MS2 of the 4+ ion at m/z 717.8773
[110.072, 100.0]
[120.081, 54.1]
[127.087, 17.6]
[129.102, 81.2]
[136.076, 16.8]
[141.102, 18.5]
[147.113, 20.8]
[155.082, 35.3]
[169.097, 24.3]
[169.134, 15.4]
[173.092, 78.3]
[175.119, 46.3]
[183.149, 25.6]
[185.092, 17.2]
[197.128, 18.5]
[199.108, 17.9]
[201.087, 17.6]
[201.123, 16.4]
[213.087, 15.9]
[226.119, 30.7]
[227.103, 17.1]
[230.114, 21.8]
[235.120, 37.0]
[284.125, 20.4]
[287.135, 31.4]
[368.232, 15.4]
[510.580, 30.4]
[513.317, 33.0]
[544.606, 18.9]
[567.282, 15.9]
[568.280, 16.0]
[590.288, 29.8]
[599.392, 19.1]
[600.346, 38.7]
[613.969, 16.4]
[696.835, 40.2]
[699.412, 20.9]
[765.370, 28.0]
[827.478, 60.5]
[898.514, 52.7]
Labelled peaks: {"y1": 175.12, "y5": 513.32, "y6": 600.35, "y7": 699.41, "y9": 827.48, "y10": 898.51, "b2": 235.12, "b13(2+)": 696.84, "b14(2+)": 765.37, "b14(3+)": 510.58, "b16(3+)": 567.28, "PG-CO internal": 127.09, "PG internal": 155.08, "SP internal": 185.09, "TP internal": 199.11, "PGA internal": 226.12, "PE internal": 227.10, "QT internal": 230.11, "Imm-H": 110.07}
Best match: HPPEQTNGVHTPPHVASALAGAVSPGALR
Match probability: 90%
PTMs: none
Formula: C125H198N40O38
Intensity explained: 54%
Bonds covered: 10 of 28
Order not fixed by the main ion series: H1-P2, P3-P13, V15-A16, S17-L19, G21-A22, P25-L28

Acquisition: Conditions of this sample: run type: standard. How were the ions fragmented? By HCD. The sample consists of synthetic peptides.